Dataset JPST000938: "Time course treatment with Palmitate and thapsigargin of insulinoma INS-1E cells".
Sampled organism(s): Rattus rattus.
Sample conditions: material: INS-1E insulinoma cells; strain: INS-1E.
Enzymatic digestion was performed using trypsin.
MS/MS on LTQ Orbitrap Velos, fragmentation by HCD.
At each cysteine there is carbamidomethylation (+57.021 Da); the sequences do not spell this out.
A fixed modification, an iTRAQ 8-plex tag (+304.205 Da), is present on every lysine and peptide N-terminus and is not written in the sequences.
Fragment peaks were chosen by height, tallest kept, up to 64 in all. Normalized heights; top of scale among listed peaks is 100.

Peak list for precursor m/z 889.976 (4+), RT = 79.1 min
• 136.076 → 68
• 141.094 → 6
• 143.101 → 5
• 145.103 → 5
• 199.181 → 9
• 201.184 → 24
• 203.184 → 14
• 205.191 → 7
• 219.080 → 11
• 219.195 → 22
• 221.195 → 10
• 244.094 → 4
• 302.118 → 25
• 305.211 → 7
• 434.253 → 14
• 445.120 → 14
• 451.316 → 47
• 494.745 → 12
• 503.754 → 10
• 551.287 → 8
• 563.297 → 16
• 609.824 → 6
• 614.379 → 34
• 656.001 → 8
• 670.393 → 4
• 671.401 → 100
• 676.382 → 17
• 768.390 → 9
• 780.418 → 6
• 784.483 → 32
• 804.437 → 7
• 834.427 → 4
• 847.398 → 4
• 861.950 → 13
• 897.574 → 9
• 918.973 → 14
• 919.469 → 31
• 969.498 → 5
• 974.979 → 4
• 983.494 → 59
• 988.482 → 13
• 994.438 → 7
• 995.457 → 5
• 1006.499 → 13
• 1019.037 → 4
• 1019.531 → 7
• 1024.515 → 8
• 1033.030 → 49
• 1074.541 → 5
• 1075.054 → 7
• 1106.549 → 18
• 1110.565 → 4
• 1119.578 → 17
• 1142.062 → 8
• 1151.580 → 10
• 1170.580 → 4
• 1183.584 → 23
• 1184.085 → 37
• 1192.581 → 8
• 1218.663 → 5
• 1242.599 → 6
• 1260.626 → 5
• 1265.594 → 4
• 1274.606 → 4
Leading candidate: EEIQDSLVGQRYNEVM(ox)ATYLLLGYK [0.99]
Share of listed intensity explained: 71%
Bonds covered: 21 of 24
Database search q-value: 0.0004
Source protein: Serine/threonine-protein kinase MARK2 (Mark2, O08679)
Observed mass: 3555.875 Da
Residues whose order the peaks leave open: G9-R11, Y19-L20
Matched peaks: imm Y (136.076); int. M(ox)A (219.080); int. QD (244.094); cleaved tag (305.211); b1 (434.253); y1 (451.316); b2 (563.297); y2 (614.379); y3 (671.401); b3 (676.382); b11^2 (780.418); y4 (784.483); b4 (804.437); b12^2 (861.950); y5 (897.574); b13^2 (918.973); b5 (919.469); b14-NH3^2 (974.979); b14^2 (983.494); b6-H2O (988.482); b6 (1006.499); b15-NH3^2 (1024.515); b15^2 (1033.030); b16^2 (1106.549); b7 (1119.578); b17^2 (1142.062); b18-H2O^2 (1183.584); b18-NH3^2 (1184.085); b18^2 (1192.581); b8 (1218.663); b19-NH3^2 (1265.594)